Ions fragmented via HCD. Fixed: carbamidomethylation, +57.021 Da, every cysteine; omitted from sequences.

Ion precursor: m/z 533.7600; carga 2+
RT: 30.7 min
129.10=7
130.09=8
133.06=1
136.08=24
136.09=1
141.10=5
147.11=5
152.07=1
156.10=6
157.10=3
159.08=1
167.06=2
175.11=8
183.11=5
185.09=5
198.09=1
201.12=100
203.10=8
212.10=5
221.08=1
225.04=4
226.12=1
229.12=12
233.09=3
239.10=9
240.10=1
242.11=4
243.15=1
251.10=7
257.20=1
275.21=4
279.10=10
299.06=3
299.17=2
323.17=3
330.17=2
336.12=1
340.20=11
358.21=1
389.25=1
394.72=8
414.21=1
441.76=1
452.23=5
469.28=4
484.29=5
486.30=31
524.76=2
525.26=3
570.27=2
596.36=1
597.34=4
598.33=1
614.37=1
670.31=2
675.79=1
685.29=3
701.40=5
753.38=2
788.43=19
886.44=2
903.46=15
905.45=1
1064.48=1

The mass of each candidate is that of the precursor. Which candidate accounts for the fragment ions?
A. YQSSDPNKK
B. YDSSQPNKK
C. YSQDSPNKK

B

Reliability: 90%
Annotated peaks: 129.10 = y1-18, 130.09 = y1-17, 136.08 = imm. Y, 147.11 = y1, 251.10 = a2, 257.20 = y2-18, 275.21 = y2, 279.10 = b2, 299.17 = y5-17^2, 340.20 = int. PNK, 389.25 = y3, 394.72 = y7^2, 452.23 = y8^2, 469.28 = y4-17, 486.30 = y4, 524.76 = p-18^2, 597.34 = y5-17, 614.37 = y5, 701.40 = y6, 788.43 = y7, 903.46 = y8